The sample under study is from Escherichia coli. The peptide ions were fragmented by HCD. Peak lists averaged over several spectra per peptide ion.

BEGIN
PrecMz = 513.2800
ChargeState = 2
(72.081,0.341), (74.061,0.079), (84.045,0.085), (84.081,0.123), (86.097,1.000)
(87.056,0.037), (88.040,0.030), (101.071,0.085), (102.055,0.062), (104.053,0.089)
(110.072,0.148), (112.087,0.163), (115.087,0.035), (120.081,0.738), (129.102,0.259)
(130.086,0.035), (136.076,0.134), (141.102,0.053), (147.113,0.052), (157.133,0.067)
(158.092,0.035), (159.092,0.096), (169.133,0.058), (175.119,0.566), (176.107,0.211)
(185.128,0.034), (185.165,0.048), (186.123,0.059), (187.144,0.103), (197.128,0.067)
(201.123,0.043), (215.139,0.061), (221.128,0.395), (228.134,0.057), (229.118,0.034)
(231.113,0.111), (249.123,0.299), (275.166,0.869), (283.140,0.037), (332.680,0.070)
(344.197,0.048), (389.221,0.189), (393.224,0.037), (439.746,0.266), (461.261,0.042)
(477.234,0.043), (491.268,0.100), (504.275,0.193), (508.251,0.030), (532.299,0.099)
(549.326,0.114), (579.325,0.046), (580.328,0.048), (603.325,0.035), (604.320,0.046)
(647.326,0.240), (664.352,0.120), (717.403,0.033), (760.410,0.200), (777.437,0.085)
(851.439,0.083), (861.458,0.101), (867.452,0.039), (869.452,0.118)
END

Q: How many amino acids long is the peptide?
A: The peptide is 8 residues long.

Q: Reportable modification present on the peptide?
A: None.

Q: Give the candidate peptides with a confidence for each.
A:
  FTIDAFRR (99%)

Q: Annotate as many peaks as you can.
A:
* 175.119 = y1
* 549.326 = y4
* 275.166 = y4++
* 664.352 = y5
* 332.680 = y5++
* 777.437 = y6
* 389.221 = y6++
* 439.746 = y7++
* 249.123 = b2
* 477.234 = b4
* 851.439 = b7
* 158.092 = y1-NH3
* 461.261 = y3-NH3
* 532.299 = y4-NH3
* 647.326 = y5-NH3
* 760.410 = y6-NH3
* 861.458 = y7-NH3
* 231.113 = b2-H2O
* 344.197 = b3-H2O
* 221.128 = a2
* 504.275 = precursor-H2O++
* 187.144 = internal TI-CO
* 197.128 = internal TI-H2O
* 201.123 = internal ID-CO
* 215.139 = internal TI
* 229.118 = internal ID
* 74.061 = Imm-T
* 86.097 = Imm-L/I
* 88.040 = Imm-D
* 112.087 = Imm-R-NH3
* 120.081 = Imm-F

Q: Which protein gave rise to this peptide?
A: 3-isopropylmalate dehydratase small subunit (leuD, P30126), residues 162 to 169.